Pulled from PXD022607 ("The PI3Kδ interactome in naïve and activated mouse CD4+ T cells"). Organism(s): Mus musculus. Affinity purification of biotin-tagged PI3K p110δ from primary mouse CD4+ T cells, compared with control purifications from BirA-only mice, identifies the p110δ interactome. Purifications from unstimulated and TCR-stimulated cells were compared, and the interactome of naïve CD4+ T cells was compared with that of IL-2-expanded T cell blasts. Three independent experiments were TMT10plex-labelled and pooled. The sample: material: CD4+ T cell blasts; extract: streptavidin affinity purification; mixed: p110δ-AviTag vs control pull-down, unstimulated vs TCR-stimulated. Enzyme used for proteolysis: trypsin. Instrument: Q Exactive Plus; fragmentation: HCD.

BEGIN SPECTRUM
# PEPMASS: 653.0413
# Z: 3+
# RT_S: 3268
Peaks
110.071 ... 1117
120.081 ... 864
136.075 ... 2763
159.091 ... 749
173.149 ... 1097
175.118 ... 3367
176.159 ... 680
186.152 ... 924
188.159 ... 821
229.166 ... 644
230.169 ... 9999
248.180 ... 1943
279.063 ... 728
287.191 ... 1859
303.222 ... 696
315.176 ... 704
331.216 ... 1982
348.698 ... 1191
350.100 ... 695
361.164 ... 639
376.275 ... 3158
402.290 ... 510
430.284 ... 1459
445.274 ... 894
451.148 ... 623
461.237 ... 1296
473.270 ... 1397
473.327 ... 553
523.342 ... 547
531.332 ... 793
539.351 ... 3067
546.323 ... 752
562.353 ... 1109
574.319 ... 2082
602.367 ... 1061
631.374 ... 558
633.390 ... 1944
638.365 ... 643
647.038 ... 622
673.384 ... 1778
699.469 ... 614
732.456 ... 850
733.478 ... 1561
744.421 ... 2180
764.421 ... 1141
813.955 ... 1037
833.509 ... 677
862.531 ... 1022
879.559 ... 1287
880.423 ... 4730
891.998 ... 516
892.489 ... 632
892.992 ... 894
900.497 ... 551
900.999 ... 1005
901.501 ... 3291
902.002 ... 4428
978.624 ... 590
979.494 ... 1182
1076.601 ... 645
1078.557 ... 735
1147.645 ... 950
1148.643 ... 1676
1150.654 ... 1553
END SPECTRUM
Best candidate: [TMT6plex]-TVTAM[Dioxidation]DVVYALK[TMT6plex]R, 85%
Modified residues: a TMT 6/10/11-plex tag on the N-terminus, dioxidation on M5 and a TMT 6/10/11-plex tag on K12
Precursor error: -5.1 ppm
Backbone bonds with an ion: 8 of 12
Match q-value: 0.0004
Precursor neutral mass: 1956.102 Da
Residues the ladder does not order: M5-D6, Y9-K12
Fragment annotation:
  136.075 imm(Y)
  175.118 y1
  230.169 whole tag
  303.222 a1
  331.216 b1
  350.100 internal AM[Dioxidation]D
  402.290 a2
  430.284 b2
  451.148 internal TAM[Dioxidation]D
  531.332 b3
  539.351 y7^2+
  602.367 b4
  647.038 prec-H2O^3+
  699.469 y4-NH3
  764.421 y11^2+
  813.955 y12^2+
  862.531 y5-NH3
  879.559 y5
  880.423 b6
  891.998 b12^2+
  978.624 y6
  979.494 b7
  1078.557 b8